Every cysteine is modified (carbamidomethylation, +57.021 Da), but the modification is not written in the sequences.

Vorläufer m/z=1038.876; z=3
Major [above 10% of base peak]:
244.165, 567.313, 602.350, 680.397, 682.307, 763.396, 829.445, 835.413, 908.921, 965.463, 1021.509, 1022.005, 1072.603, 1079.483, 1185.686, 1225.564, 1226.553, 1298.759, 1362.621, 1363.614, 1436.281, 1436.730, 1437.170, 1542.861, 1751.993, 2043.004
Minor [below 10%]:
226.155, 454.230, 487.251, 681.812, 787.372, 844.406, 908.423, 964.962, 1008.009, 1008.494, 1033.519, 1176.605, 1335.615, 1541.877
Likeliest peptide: FRVVSMDEN[+0.9840]FHPLNELIPLVYIQDPK - fairly confident
Formula: C144H220N34O41S
Explained intensity: 76%
Bond coverage: 12 of 25
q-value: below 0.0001
Organism: Homo sapiens
Precursor neutral mass: 3113.606 Da
Order not fixed by the main ion series: F1-D7, E8-N9, P12-L13, P18-V20, Y21-I22, Q23-D24, P25-K26
Fragment ions: y9 = 1072.603 | y2 = 244.165 | b11 = 1363.614 | b17++ = 1022.005 | b16++ = 965.463 | b9 = 1079.483 | b15++ = 908.921 | b10 = 1226.553 | y15 = 1751.993 | y10 = 1185.686 | b11++ = 682.307 | internal PLNEL = 567.313 | b7 = 835.413 | y6 = 763.396 | b17 = 2043.004 | internal PLNELI = 680.397 | y11 = 1298.759 | y13 = 1541.877 | b14++ = 844.406 | b13++ = 787.372 | internal PLNE = 454.230 | y2-H2O = 226.155 | b20++ = 1176.605 | y4 = 487.251 | a11 = 1335.615

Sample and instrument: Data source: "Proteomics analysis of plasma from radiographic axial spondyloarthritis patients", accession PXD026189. Taxonomy: Homo sapiens. Digested with trypsin. For these measurements the instrument was Q Exactive HF.